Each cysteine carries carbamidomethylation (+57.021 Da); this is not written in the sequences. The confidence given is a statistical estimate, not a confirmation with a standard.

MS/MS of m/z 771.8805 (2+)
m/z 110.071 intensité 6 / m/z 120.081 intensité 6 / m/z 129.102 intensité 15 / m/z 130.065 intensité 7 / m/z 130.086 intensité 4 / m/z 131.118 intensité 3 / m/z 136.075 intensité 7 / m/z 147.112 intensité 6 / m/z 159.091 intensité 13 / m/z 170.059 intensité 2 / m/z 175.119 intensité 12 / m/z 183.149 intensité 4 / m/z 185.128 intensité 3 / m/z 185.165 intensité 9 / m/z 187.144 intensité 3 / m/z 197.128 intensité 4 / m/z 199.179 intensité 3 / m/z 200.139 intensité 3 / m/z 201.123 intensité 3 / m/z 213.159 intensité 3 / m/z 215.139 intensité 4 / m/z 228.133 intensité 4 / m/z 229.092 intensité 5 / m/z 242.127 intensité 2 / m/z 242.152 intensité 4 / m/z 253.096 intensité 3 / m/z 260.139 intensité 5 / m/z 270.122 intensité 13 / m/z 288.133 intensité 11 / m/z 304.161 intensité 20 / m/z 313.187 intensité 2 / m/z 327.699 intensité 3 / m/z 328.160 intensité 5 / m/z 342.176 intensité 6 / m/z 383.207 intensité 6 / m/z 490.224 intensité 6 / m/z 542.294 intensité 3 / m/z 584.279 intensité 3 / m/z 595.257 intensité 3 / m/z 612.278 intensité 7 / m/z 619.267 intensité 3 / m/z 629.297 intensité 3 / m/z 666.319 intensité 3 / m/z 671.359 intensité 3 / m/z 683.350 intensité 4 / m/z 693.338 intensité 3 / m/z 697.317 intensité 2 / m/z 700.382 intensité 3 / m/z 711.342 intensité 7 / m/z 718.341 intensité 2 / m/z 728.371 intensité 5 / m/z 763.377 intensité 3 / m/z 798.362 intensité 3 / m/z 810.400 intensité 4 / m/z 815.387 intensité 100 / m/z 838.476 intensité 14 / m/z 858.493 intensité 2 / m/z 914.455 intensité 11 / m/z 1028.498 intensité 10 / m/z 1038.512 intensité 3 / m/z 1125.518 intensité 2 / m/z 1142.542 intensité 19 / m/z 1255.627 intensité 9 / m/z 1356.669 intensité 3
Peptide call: WTINNVPVEADER
Estimated probability: 99%
Theoretical neutral mass: 1541.7474 Da; Precursor error: -0.6 ppm; Backbone bonds with an ion: 11 of 12; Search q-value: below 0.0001
Annotation: 815.387 is y7; 304.161 is y2; 1142.542 is y10; 270.122 is b2-H2O; 159.091 is immonium W; 175.119 is y1; 914.455 is y8; 288.133 is b2; 1028.498 is y9; 1255.627 is y11; 612.278 is b5-NH3; 711.342 is b6-NH3; 490.224 is y4; 383.207 is b3-H2O; 342.176 is internal-INN; 728.371 is b6; 260.139 is a2; 229.092 is internal-NN; 328.160 is internal-NNV; 215.139 is internal-TI; 228.133 is internal-IN; 197.128 is internal-VP; 1356.669 is y12; 187.144 is internal-TI-CO; 619.267 is y5; 629.297 is b5; 200.139 is internal-IN-CO; 798.362 is y7-NH3; 718.341 is y6; 1125.518 is y10-NH3

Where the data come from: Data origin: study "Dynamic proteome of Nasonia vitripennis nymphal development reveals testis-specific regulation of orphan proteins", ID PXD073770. Sample source (organism): Nasonia vitripennis. Digestion was done with trypsin. These spectra were measured on Q Exactive HF.